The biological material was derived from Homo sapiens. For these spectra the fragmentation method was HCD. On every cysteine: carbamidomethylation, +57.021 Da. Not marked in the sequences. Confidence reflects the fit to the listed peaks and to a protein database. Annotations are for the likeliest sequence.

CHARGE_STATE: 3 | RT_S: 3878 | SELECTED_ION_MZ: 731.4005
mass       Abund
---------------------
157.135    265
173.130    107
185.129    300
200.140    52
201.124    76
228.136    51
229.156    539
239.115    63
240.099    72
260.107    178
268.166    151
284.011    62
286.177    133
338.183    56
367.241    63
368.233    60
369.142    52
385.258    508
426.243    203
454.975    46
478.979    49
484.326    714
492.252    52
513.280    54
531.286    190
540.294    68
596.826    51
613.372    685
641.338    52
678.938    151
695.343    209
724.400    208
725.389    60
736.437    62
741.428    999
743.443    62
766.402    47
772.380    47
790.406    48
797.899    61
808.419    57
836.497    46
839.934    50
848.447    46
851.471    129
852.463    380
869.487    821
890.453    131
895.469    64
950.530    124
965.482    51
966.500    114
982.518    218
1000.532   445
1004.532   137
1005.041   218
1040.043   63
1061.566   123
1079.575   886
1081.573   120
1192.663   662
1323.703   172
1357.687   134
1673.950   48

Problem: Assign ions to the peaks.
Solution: {"229.156": "y2", "385.258": "y3", "484.326": "y4", "613.372": "y5", "741.428": "y6", "869.487": "y7", "1000.532": "y8", "1357.687": "y11", "1004.532": "y17++", "1040.043": "y18++", "185.129": "b2", "286.177": "b3", "736.437": "b7", "950.530": "b9", "1079.575": "b10", "540.294": "b10++", "1192.663": "b11", "1323.703": "b12", "790.406": "b14++", "982.518": "b17++", "368.233": "y3-NH3", "724.400": "y6-NH3", "851.471": "y7-H2O", "852.463": "y7-NH3", "426.243": "y7-H2O++", "492.252": "y8-NH3++", "268.166": "b3-H2O", "1061.566": "b10-H2O", "531.286": "b10-H2O++", "895.469": "b16-H2O++", "157.135": "a2", "725.389": "parent-H2O+++", "173.130": "int(TV-CO)", "201.124": "int(TV)", "239.115": "int(TH)", "260.107": "int(MQ)", "338.183": "int(THV)", "513.280": "int(QEVR)", "1005.041": "y17++ isotope"}

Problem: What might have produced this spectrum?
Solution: LATVITHVDEIMQQEVRPL [0.99]